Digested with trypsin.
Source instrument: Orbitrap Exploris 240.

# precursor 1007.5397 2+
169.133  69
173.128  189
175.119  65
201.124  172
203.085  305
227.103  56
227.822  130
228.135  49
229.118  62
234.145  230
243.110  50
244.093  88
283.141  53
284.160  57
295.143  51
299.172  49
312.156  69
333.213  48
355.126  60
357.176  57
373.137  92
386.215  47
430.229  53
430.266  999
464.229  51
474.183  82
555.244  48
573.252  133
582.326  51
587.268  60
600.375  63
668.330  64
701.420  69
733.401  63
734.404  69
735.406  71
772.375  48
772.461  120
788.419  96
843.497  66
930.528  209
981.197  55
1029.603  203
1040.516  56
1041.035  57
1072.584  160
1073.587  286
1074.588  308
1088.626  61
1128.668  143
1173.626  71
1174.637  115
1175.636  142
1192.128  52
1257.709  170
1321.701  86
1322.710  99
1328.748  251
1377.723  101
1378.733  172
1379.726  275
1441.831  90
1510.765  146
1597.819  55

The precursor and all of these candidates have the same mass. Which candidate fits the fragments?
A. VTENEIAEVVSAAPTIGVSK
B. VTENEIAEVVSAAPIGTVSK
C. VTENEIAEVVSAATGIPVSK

Candidate C. Looking at matched b and y ions, we get 13 for A, 13 for B and 15 for C.

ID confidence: firm, 99%
Ions assigned:
y2	234.145
y3	333.213
y4	430.266
y6	600.375
y7	701.420
y8	772.461
y9	843.497
y10	930.528
y11	1029.603
y12	1128.668
y13	1257.709
y14	1328.748
y15	1441.831
b2	201.124
b5	573.252
b3-H2O	312.156
b5-H2O	555.244
b6-H2O	668.330
a2	173.128
EV internal	229.118
EN internal	244.093
PVS internal	284.160
ENE-H2O internal	355.126
NEI internal	357.176
ENE internal	373.137
TENE internal	474.183